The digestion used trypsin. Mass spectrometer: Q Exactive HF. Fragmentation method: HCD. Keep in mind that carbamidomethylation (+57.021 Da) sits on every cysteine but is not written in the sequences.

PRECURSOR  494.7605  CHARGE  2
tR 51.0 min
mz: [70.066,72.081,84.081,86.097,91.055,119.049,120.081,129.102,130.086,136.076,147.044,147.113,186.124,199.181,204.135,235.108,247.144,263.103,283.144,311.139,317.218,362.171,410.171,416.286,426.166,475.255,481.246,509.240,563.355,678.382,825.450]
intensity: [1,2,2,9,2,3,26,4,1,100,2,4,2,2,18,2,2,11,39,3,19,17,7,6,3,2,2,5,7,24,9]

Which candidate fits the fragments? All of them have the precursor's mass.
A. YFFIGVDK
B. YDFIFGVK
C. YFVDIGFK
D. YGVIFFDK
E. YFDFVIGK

It is E, YFDFVIGK. Matched b and y ion counts: 4 for A, 4 for B, 4 for C, 2 for D and 9 for E.

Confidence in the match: 99%
Matched peaks: 147.113: y1+ +K | 204.135: y2+ +G | 317.218: y3+ +I | 416.286: y4+ +V | 563.355: y5+ +F | 678.382: y6+ +D | 825.450: y7+ +F | 311.139: b2+ +YF | 426.166: b3+ +D | 129.102: y1-H2O+ | 130.086: y1-NH3+ | 186.124: y2-H2O+ | 283.144: a2+ | 235.108: internal FD-CO | 247.144: internal FV | 263.103: internal FD | 362.171: internal DFV | 410.171: internal FDF | 475.255: internal DFVI | 509.240: internal FDFV | 72.081: imm(V) | 84.081: imm(K-NH3) | 86.097: imm(L/I) | 120.081: imm(F) | 136.076: imm(Y)